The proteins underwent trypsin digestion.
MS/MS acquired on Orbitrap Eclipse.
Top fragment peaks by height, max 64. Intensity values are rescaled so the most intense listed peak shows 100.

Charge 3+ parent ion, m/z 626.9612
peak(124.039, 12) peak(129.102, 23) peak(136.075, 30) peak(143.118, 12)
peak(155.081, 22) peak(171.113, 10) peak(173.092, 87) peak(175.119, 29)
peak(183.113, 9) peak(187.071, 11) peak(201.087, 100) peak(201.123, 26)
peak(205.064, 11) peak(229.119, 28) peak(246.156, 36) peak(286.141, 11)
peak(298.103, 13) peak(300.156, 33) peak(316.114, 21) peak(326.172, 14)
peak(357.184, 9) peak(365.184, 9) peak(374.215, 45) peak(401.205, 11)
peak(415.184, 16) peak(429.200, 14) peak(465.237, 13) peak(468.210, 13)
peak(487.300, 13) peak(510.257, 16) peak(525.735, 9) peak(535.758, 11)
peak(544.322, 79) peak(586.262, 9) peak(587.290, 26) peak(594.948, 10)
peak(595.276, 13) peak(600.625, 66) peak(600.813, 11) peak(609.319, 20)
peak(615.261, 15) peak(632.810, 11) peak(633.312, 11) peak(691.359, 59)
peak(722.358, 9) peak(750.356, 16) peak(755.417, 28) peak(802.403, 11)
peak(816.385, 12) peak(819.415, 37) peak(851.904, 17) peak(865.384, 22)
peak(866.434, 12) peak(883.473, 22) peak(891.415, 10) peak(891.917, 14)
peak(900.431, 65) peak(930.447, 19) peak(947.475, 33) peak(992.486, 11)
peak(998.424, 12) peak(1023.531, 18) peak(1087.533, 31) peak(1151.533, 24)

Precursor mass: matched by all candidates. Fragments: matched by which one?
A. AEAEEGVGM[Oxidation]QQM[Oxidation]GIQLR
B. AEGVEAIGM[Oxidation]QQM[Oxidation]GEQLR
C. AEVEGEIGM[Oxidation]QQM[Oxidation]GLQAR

AEVEGEIGM[Oxidation]QQM[Oxidation]GLQAR, choice C.

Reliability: 99%
Ions assigned: 143.12 is internal-IG-CO | 171.11 is internal-IG | 173.09 is a2 | 175.12 is y1 | 187.07 is internal-EG | 201.09 is b2 | 201.12 is internal-EV-CO | 205.06 is internal-GM[Oxidation] | 229.12 is internal-EV | 246.16 is y2 | 286.14 is internal-VEG | 298.10 is internal-EGE-H2O | 300.16 is b3 | 316.11 is internal-EGE | 374.22 is y3 | 401.21 is a4 | 415.18 is internal-EVEG | 429.20 is b4 | 468.21 is b5-H2O | 487.30 is y4 | 544.32 is y5 | 600.81 is y11-CH4SO²⁺ | 615.26 is b6 | 632.81 is y11²⁺ | 633.31 is y11²⁺ iso1 | 691.36 is y6 | 755.42 is y7-CH4SO | 819.42 is y7 | 883.47 is y8-CH4SO | 930.45 is y8-NH3 | 947.48 is y8 | 1087.53 is y10-CH4SO | 1151.53 is y10